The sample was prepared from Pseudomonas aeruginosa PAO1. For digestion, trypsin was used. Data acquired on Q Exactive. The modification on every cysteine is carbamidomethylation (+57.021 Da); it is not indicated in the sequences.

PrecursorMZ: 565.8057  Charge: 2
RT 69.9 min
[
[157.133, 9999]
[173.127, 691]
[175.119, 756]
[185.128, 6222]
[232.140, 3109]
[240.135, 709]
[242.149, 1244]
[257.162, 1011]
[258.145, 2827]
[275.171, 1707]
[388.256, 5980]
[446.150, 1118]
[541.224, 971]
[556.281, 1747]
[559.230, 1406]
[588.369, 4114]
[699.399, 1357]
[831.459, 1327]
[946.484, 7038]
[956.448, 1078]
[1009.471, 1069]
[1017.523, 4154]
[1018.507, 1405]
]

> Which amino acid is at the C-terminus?
Lysine, i.e. K.

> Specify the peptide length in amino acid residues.
Residues: 10.

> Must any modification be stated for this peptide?
No, none to report.

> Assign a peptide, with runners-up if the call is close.
LADDQSLLQK, 0.99

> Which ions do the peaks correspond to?
* 157.133 = a2
* 185.128 = b2
* 242.149 = internal LQ
* 257.162 = y2-H2O
* 258.145 = y2-NH3
* 275.171 = y2
* 388.256 = y3
* 446.150 = internal DDQS
* 588.369 = y5
* 699.399 = y6-NH3
* 831.459 = y7
* 946.484 = y8
* 1017.523 = y9